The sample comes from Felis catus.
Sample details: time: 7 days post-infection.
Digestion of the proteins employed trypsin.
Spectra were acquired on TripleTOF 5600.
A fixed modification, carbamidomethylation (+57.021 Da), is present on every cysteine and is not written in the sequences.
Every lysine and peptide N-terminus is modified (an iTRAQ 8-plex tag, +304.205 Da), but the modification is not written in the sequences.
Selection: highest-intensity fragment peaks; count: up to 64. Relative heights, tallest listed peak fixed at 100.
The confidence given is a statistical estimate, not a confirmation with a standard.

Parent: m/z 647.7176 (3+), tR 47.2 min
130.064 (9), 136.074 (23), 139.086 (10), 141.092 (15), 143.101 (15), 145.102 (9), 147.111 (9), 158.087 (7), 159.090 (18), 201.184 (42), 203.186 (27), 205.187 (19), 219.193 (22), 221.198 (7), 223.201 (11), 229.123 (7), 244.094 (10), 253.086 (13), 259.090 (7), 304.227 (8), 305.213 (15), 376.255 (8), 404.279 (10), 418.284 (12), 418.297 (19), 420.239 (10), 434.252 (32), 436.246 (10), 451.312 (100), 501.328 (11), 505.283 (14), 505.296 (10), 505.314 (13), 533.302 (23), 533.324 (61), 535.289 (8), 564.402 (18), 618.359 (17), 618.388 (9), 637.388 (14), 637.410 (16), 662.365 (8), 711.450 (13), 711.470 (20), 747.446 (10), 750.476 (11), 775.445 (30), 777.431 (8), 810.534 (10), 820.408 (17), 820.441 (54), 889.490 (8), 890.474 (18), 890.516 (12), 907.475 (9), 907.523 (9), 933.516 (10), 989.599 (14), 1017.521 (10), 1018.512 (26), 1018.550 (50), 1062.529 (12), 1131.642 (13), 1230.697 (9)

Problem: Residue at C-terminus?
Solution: Lysine [K].

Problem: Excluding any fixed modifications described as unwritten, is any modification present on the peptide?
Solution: The answer is no.

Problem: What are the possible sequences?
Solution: LDIEDQLVFLK, very strong

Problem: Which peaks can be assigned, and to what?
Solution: 305.21 is whole tag; 418.30 is b1+; 451.31 is y1+; 533.32 is b2+; 564.40 is y2+; 711.47 is y3+; 775.45 is b4+; 810.53 is y4+; 890.47 is b5+; 1018.55 is b6+; 1131.64 is b7+; 1230.70 is b8+

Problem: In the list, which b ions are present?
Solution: b1, b2, b4, b5, b6, b7 and b8.